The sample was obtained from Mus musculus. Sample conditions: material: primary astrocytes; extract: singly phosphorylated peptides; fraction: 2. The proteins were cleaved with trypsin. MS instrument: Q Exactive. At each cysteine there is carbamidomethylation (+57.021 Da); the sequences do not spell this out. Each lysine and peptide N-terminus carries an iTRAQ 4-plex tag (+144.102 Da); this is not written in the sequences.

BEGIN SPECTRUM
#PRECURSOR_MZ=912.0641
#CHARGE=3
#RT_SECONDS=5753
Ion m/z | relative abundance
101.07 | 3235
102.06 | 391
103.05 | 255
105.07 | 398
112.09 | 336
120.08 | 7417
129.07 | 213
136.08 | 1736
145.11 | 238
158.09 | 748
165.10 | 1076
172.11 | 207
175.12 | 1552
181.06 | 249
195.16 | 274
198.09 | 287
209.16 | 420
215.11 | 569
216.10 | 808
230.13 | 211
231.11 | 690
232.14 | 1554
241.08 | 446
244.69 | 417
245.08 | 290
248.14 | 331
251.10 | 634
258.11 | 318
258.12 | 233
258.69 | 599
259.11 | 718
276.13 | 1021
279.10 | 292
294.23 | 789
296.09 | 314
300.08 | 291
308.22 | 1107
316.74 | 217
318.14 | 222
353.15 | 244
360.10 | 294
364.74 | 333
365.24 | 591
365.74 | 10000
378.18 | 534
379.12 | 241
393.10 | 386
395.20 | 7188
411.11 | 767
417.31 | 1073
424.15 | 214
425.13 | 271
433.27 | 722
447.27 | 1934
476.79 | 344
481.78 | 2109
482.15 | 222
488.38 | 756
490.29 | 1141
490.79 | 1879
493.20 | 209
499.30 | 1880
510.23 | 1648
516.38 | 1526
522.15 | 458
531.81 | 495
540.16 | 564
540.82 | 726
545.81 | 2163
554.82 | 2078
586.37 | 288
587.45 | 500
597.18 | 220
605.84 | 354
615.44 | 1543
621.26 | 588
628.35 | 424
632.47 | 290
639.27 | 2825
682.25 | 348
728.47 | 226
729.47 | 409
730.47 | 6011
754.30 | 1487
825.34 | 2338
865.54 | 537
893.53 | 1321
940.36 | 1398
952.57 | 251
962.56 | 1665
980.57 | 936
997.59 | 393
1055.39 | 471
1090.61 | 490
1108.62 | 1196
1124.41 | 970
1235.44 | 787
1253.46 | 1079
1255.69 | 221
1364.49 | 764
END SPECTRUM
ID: KVVDYSQFQES[+79.9663]DDADEDYGR
Chance of being right: 99%
Chemical formula: C108[13C]6H169N28[15N]2O46P | Calculated monoisotopic mass: 2733.1687 Da | Error: +0.7 ppm | Intensity explained: 80% | Protein match: Nuclear ubiquitous casein and cyclin-dependent kinase substrate 1 (Nucks1, Q80XU3) | Neutral mass: 2733.170 Da | Stretches of unproven order: Q9-S11
Annotated peaks: immonium Q = 101.07, immonium E = 102.06, immonium R-NH3 = 112.09, immonium F = 120.08, immonium Y = 136.08, whole tag = 145.11, y1-NH3 = 158.09, y1 = 175.12, SQ-H2O internal = 198.09, b1++ = 209.16, y2-NH3 = 215.11, SQ internal = 216.10, y2 = 232.14, DE internal = 245.08, QF-CO internal = 248.14, YS internal = 251.10, QE internal = 258.11, b2++ = 258.69, QF internal = 276.13, DY internal = 279.10, b3++ = 308.22, DED internal = 360.10, b4++ = 365.74, y3-NH3 = 378.18, y3 = 395.20, b1 = 417.31, b5++ = 447.27, b6-H2O++ = 481.78, a2 = 488.38, b6++ = 490.79, y4-NH3 = 493.20, y4 = 510.23, b2 = 516.38, b7-H2O++ = 545.81, b7++ = 554.82, a3 = 587.45, b3 = 615.44, y5-H2O = 621.26, b8++ = 628.35, y5 = 639.27, b4 = 730.47, y6 = 754.30, y7 = 825.34, a5 = 865.54, b5 = 893.53, y8 = 940.36, a6 = 952.57, b6-H2O = 962.56, b6 = 980.57, y9 = 1055.39, b7-H2O = 1090.61, b7 = 1108.62, y10-H3PO4 = 1124.41, y11-H3PO4 = 1253.46, b8 = 1255.69